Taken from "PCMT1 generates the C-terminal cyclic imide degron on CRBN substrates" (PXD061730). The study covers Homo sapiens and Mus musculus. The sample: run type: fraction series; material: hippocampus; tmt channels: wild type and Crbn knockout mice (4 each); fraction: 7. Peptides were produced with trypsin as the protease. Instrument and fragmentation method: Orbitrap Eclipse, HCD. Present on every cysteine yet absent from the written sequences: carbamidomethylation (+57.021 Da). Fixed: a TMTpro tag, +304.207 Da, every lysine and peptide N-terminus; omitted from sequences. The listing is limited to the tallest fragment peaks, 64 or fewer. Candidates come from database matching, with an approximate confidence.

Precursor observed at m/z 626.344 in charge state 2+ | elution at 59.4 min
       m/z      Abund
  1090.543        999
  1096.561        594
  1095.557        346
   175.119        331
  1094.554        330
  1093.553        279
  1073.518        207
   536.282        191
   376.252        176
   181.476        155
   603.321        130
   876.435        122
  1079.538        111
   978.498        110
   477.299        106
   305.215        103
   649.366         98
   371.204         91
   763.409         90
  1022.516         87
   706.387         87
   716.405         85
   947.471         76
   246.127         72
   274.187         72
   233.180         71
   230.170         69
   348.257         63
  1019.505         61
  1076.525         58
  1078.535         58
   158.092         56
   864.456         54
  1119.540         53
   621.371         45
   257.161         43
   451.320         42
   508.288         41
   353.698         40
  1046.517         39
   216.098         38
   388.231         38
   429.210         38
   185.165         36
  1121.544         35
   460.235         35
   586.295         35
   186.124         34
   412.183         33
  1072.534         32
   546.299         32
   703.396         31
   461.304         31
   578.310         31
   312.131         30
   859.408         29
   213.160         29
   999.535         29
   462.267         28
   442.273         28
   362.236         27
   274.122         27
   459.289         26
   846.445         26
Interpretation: ACIGGTNVR (prob. 99%)
PTMs: only the fixed ones
Monoisotopic mass: 1250.6726 Da
Explained intensity: 33%
Cleavages seen: 8 of 8
Neutral mass: 1250.673 Da
Residues whose order the peaks leave open: none
Peak labels: y1 175.119, b2 536.282, b1 376.252, y6 603.321, y8 876.435, b7 978.498, tag ion 305.215, b3 649.366, y3-NH3 371.204, b5 763.409, b4 706.387, y7 716.405, y2 274.187, a1 348.257, y1-NH3 158.092, b6 864.456, a3 621.371, y2-NH3 257.161, a2 508.288, int. GGT 216.098, y3 388.231, y6-NH3 586.295, y5 546.299, y8-NH3 859.408, b6-H2O 846.445